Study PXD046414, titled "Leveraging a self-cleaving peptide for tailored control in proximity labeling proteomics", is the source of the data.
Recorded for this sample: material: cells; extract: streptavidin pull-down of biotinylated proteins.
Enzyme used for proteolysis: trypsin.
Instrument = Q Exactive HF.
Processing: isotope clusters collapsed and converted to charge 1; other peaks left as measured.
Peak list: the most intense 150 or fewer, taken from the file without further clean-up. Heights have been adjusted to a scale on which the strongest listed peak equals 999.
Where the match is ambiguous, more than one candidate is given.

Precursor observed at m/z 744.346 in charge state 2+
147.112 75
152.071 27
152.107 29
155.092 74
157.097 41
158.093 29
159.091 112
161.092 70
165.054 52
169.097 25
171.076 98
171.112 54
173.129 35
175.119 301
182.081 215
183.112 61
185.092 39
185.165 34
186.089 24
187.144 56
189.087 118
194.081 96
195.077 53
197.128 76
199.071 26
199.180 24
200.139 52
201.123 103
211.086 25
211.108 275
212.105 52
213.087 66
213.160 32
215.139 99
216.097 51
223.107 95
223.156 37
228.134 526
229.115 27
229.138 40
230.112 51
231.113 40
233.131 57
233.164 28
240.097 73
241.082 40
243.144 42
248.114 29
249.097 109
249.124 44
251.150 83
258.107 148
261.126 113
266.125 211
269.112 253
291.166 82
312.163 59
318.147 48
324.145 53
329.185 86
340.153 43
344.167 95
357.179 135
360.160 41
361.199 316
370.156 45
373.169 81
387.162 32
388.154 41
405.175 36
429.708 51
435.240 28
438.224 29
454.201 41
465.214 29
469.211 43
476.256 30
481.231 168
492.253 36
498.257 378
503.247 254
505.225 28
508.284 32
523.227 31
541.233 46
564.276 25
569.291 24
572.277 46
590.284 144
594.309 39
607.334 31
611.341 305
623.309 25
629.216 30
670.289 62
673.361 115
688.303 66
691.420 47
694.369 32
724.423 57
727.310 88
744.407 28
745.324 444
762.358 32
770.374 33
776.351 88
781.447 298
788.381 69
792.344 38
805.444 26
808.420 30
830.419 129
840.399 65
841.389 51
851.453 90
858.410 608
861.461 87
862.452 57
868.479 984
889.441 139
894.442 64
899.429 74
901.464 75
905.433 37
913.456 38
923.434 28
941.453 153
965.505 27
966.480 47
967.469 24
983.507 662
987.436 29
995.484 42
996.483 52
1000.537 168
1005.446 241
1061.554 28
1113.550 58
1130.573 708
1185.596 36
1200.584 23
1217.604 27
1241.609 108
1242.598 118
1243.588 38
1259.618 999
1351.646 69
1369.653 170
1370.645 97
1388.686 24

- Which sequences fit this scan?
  {"HQSTSFGLM[Oxidation]LTSY": "99%"}

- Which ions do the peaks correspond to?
  - 858.41: b8
- 269.11: y2
- 1005.45: b9
- 182.08: y1
- 266.13: b2
- 941.45: b9-CH4SO
- 830.42: a8
- 249.10: b2-NH3
- 727.31: b7-H2O
- 373.17: b7^2+
- 688.30: b6
- 840.40: b8-H2O
- 670.29: b6-H2O
- 429.71: b8^2+
- 841.39: b8-NH3
- 541.23: b5
- 370.16: y3
- 454.20: b4
- 523.23: b5-H2O
- 248.11: b2-H2O
- 987.44: b9-H2O

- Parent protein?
  Presequence protease, mitochondrial (PITRM1, Q5JRX3), residues 438 to 450.

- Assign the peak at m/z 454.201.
  m/z 454.201 represents b4, namely the first 4 residues (HQST), charge 1+.

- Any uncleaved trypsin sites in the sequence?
  There are none.